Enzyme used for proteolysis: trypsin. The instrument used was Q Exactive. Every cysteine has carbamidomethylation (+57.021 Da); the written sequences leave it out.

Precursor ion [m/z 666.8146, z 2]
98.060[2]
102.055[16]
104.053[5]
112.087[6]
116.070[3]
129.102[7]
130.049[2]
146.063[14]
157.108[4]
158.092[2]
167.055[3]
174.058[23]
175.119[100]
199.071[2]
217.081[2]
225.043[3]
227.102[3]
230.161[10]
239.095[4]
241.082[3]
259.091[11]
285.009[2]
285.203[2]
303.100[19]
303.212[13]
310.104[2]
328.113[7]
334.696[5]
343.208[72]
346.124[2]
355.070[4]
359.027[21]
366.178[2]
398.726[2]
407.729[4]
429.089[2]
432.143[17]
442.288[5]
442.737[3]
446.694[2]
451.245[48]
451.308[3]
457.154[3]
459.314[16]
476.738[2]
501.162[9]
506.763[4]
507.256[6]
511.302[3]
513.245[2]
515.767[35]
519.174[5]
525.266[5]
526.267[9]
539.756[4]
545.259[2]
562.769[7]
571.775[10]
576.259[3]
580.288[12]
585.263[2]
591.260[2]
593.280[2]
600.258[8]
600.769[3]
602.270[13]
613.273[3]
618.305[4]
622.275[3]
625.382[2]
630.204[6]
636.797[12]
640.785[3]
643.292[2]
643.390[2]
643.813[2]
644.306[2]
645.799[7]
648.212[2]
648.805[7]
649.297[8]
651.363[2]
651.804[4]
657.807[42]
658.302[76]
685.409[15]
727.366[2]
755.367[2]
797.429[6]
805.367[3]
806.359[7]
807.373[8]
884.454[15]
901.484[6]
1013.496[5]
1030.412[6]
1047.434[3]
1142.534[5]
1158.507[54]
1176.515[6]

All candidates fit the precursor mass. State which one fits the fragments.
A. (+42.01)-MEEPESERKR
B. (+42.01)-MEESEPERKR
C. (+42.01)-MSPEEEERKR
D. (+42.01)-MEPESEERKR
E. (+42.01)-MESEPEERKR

Answer: B
b and y ions with a match: 12 for A, 17 for B, 7 for C, 9 for D and 11 for E.

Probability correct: 99%
Labelled peaks:
imm E 102.055
imm M 104.053
imm R-NH3 112.087
a1+ 146.063
y1-H2O+ 157.108
y1-NH3+ 158.092
b1+ 174.058
y1+ 175.119
ES-H2O internal 199.071
ES internal 217.081
EP internal 227.102
EE-H2O internal 241.082
EE internal 259.091
y2-H2O+ 285.203
b2+ 303.100
y2+ 303.212
EES-H2O internal 328.113
y5-NH3++ 334.696
y5++ 343.208
EES internal 346.124
y6-H2O++ 398.726
y6++ 407.729
b3+ 432.143
y3-NH3+ 442.288
y7-NH3++ 442.737
y7++ 451.245
y3+ 459.314
b4-H2O+ 501.162
y8-H2O++ 506.763
y8-NH3++ 507.256
PERK internal 511.302
y8++ 515.767
b4+ 519.174
y9-NH3++ 571.775
y9++ 580.288
b5-H2O+ 630.204
b5+ 648.212
parent-H2O++ 657.807
parent-NH3++ 658.302
y5+ 685.409
y6-NH3+ 797.429
y7-NH3+ 884.454
y7+ 901.484
y8-NH3+ 1013.496
b8+ 1030.412
y9-NH3+ 1142.534
b9+ 1158.507